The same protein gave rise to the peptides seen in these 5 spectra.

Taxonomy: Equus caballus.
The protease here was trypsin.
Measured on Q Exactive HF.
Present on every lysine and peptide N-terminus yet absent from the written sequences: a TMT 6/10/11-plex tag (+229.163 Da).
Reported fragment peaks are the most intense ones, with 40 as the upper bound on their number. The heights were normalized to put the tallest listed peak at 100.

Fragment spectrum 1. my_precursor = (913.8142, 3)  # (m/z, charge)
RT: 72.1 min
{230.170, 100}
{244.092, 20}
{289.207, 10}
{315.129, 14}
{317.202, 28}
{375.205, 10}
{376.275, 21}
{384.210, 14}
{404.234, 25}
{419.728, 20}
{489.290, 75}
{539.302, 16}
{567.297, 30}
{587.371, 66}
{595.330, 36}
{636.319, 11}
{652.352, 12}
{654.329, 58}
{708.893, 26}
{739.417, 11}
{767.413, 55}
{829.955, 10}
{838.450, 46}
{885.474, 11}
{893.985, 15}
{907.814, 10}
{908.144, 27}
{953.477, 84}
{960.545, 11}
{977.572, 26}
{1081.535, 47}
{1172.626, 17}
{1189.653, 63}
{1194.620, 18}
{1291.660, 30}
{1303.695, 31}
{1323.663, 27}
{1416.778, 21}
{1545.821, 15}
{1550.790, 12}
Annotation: {"intact tag": 230.170, "int DQ": 244.092, "a1": 289.207, "int ADQ": 315.129, "b1": 317.202, "y1": 376.275, "b2": 404.234, "y6++": 489.290, "a3": 539.302, "b3": 567.297, "y3": 587.371, "y8++": 595.330, "b4-H2O": 636.319, "y9++": 652.352, "b4": 654.329, "y10++": 708.893, "a5": 739.417, "b5": 767.413, "y12++": 829.955, "b6": 838.450, "y13-NH3++": 885.474, "y13++": 893.985, "precursor-H2O+++": 907.814, "precursor-NH3+++": 908.144, "b7": 953.477, "y6-NH3": 960.545, "y6": 977.572, "b8": 1081.535, "y8-NH3": 1172.626, "y8": 1189.653, "b9": 1194.620, "y9": 1303.695, "b10": 1323.663, "y10": 1416.778, "y11": 1545.821, "b12": 1550.790}
Proposed peptide: SSYSLADQLELNPDFSRPNK (0.99)

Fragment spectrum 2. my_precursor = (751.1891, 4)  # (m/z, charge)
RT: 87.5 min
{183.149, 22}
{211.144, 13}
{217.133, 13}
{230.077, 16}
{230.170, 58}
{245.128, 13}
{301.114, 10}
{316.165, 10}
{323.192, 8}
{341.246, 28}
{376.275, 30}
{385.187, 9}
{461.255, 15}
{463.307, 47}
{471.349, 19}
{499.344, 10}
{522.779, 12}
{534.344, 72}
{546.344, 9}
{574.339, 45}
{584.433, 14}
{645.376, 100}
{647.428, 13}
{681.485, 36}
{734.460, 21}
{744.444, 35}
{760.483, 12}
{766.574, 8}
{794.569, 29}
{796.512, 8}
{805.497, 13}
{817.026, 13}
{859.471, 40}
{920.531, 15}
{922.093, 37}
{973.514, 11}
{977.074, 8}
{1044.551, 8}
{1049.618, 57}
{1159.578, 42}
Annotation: {"int PI-CO": 183.149, "int PI": 211.144, "int PF-CO": 217.133, "int DN": 230.077, "intact tag": 230.170, "int PF": 245.128, "int DNA": 301.114, "int PFA": 316.165, "y1": 376.275, "b3": 461.255, "y2": 463.307, "int LK": 471.349, "y3": 534.344, "a4": 546.344, "b4": 574.339, "int ILK": 584.433, "b5": 645.376, "y4": 647.428, "int PILK": 681.485, "y5": 734.460, "b6": 744.444, "y10++": 760.483, "int PILKI": 794.569, "y6": 805.497, "y11++": 817.026, "b7": 859.471, "b14++": 920.531, "y13++": 922.093, "b8": 973.514, "b15++": 977.074, "b9": 1044.551, "y8": 1049.618, "b10": 1159.578}
Proposed peptide: SGSLAVDNADPILKIPFASIASK (0.99)

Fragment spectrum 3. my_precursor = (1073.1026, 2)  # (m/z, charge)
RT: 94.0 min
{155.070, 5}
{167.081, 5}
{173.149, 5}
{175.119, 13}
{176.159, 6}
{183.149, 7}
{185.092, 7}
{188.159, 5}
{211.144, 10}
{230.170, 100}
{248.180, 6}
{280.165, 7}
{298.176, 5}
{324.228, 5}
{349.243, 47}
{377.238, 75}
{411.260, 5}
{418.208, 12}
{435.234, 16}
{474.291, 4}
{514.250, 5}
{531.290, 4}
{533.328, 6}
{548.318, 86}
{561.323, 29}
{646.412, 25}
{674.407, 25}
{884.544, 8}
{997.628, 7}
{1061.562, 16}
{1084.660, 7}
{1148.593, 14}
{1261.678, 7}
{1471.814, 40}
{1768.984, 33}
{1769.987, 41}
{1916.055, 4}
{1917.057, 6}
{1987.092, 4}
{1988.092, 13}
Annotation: {"int PS-H2O": 167.081, "y1": 175.119, "int LP-CO": 183.149, "int PS": 185.092, "int LP": 211.144, "intact tag": 230.170, "int PSL-H2O": 280.165, "int PSL": 298.176, "int LPL": 324.228, "a1": 349.243, "b1": 377.238, "int SLPL": 411.260, "y3-NH3": 418.208, "y3": 435.234, "b2": 474.291, "int PSLTD": 514.250, "y9++": 531.290, "a3": 533.328, "y4": 548.318, "b3": 561.323, "a4": 646.412, "b4": 674.407, "b6": 884.544, "b7": 997.628, "y9": 1061.562, "b8": 1084.660, "y10": 1148.593, "y11": 1261.678, "y13": 1471.814, "y16": 1768.984, "y16 isotope": 1769.987}
Proposed peptide: FPSLPLLSPSLTDLPYR (0.99)

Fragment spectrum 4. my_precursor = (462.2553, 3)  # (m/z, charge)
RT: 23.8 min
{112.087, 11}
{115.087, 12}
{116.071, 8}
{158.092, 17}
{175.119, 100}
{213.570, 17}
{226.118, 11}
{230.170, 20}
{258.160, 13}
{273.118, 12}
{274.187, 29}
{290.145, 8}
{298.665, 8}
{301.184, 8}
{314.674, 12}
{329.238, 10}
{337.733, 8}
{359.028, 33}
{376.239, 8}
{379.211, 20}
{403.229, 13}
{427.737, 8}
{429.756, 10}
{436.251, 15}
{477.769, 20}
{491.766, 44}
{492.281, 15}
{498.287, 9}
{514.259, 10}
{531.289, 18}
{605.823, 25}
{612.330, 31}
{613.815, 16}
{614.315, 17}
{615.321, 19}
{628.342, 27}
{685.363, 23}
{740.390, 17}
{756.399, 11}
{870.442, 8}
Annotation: {"Imm-R-NH3": 112.087, "y1-NH3": 158.092, "y1": 175.119, "int PQ": 226.118, "intact tag": 230.170, "b2++": 258.160, "y2-NH3": 273.118, "y2": 290.145, "y5++": 314.674, "b5++": 379.211, "y3": 403.229, "b6++": 427.737, "b7++": 491.766, "b2-NH3": 498.287, "y4-NH3": 514.259, "y4": 531.289, "b9++": 605.823, "b3-NH3": 612.330, "y5": 628.342, "y6": 685.363, "b5-NH3": 740.390, "y7": 756.399, "y8": 870.442}
Proposed peptide: ERNAGPQIDR (0.99)

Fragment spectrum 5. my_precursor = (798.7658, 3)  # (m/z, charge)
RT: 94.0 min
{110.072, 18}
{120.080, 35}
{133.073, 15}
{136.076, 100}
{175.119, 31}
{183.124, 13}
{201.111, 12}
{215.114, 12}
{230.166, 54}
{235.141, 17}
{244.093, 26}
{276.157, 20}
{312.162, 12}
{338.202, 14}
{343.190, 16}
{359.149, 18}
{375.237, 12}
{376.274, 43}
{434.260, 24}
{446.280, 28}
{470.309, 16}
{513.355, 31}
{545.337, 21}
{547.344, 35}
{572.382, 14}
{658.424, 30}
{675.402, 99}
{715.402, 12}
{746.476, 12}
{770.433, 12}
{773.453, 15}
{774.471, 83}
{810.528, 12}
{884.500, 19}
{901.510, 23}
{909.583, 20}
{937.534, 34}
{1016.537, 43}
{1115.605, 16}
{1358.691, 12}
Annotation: {"Imm-F": 120.080, "Imm-Y": 136.076, "y1": 175.119, "int DQ": 244.093, "y3": 375.237, "b2": 434.260, "y5": 545.337, "b3": 547.344, "y6": 658.424, "b4": 675.402, "a5": 746.476, "y7": 773.453, "b5": 774.471, "y8": 901.510, "b6": 937.534, "y9": 1016.537, "y10": 1115.605, "y12": 1358.691}
Proposed peptide: GFIQVYVDQVDQDIVAVTR (0.99)

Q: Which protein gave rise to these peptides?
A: Glycogen debranching enzyme (AGL, A8BQB4).